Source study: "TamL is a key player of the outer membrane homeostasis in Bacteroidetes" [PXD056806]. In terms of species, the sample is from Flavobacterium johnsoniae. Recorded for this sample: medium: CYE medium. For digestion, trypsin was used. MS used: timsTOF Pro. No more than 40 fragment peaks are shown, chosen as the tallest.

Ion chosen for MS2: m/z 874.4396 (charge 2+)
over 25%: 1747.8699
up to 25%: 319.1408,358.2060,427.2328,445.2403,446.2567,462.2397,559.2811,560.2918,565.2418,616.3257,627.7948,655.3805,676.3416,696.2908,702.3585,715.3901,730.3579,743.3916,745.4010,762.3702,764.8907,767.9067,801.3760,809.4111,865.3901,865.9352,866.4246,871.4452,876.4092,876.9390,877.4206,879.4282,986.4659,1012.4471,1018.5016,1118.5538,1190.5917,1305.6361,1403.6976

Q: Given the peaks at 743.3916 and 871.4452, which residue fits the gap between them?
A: The two peaks differ by 128.0536; this matches glutamine (Q), residue mass 128.0586.

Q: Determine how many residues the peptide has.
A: 15 residues in total.

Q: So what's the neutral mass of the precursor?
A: Multiplying (m/z − 1.00728) by 2 gives a neutral mass of 1746.865 Da.

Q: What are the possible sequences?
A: SEKVDALQFGNPWEK
How sure: almost certain

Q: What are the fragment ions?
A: int FGN 319.1408, b8-H2O^2 427.2328, y3 462.2397, b5 559.2811, y12^2 702.3585, y6 730.3579, b7 743.3916, b14^2 801.3760, p-NH3^2 865.9352, b8 871.4452, y7 877.4206, b9 1018.5016, y9 1118.5538, y12 1403.6976, p 1747.8699

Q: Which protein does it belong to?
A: NADP-dependent glyceraldehyde-3-phosphate dehydrogenase (BKM63_00380, A0A1J7CQ49), residues 326 to 340 (shared; other genes: 1).

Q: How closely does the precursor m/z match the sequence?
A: The mass error is +4.0 ppm, as the calculated m/z is 874.4361.

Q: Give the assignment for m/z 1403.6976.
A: m/z 1403.6976 is y12: the last 12 residues (VDALQFGNPWEK), charge 1+.

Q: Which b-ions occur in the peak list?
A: b5, b7, b8, b9 and b14.